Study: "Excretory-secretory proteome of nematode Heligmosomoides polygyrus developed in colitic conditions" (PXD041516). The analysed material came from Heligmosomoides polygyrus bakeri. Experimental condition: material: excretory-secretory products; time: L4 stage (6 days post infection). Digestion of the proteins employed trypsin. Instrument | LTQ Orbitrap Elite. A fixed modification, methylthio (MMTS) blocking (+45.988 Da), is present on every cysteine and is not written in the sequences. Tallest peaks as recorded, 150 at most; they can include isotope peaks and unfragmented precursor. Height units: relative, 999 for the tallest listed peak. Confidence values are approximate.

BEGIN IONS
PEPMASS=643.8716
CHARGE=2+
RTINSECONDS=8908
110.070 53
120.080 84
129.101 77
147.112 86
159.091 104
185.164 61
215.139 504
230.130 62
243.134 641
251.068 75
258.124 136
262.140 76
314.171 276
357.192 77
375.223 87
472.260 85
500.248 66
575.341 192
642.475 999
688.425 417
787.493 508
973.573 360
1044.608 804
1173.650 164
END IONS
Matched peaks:
* 129.101 = y1-H2O
* 147.112 = y1
* 159.091 = imm(W)
* 215.139 = a2
* 230.130 = internal AW-CO
* 243.134 = b2
* 258.124 = internal AW
* 262.140 = y2
* 314.171 = b3
* 357.192 = internal AWV
* 375.223 = y3
* 500.248 = b4
* 575.341 = y5
* 688.425 = y6
* 787.493 = y7
* 973.573 = y8
* 1044.608 = y9
* 1173.650 = y10
Rank 1: IQ(deam)AWVLSLLDK
Conf.: 99%
Runners-up: none close
PTMs: deamidation on Q2
Theoretical neutral mass: 1285.7282 Da
Precursor error: +0.4 ppm
Backbone bonds with an ion: 9 of 10
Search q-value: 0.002
Protein: Large ribosomal subunit protein uL10 (HPBE_LOCUS182, A0A183F257)
Protein's organism: Heligmosomoides polygyrus
Neutral mass: 1285.729 Da